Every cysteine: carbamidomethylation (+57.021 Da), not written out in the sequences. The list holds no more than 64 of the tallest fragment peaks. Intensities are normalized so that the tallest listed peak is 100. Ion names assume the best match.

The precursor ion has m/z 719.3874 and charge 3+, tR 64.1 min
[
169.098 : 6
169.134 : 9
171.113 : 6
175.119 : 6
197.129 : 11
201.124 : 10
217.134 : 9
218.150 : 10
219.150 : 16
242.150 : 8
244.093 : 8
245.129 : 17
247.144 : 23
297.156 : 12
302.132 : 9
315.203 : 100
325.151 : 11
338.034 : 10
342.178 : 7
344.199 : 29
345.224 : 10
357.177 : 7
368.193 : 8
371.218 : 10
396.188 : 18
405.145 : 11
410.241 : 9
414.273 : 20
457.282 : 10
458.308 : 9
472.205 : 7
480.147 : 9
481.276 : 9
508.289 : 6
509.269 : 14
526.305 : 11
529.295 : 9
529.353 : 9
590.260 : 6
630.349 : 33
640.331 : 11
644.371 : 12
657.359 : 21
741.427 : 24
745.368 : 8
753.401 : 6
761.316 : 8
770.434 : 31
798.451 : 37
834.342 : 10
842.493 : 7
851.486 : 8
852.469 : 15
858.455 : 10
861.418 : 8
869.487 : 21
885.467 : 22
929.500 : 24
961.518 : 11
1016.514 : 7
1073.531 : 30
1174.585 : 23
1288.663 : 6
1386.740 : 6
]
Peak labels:
218.150 y2
315.203 y3
414.273 y4
529.295 y5
657.359 y6
885.467 y8
1016.514 y9
1073.531 y10
1174.585 y11
1386.740 y13
171.113 b2
342.178 b4
526.305 b6
869.487 b9
201.124 y2-NH3
640.331 y6-NH3
325.151 b4-NH3
508.289 b6-H2O
509.269 b6-NH3
753.401 b8-NH3
851.486 b9-H2O
852.469 b9-NH3
169.098 int(AP)
169.134 int(VP-CO)
197.129 int(VP)
217.134 int(PF-CO)
219.150 int(FV-CO)
242.150 int(IQ)
244.093 int(QD)
245.129 int(PF)
247.144 int(FV)
344.199 int(PFV)
357.177 int(DIQ)
405.145 int(TGMD)
457.282 int(PFVL)
472.205 int(DIQD)
Best match: LGNGLAPFVLTGMDIQDVPAK
How sure: 99%
Chemical formula: C97H158N24O29S
Monoisotopic mass: 2155.1347 Da
Precursor mass error: +2.6 ppm
Cleavages seen: 14 of 20
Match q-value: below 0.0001
Protein match: 2,5-diamino-6-ribosylamino-4(3H)-pyrimidinone 5'-phosphate reductase (FUG_LOCUS89377, A0A2H3HA70)
Residues: 123-143
Organism: Gibberella zeae
Order not shown by the fragments: L1-G2, N3-G4, L5-A6, P7-F8, D14-I15, A20-K21

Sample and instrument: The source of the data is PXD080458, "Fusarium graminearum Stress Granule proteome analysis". The sample was prepared from Fusarium graminearum. Sample details: extract: stress granule-enriched fraction. enzyme=trypsin. Data acquired on Q Exactive.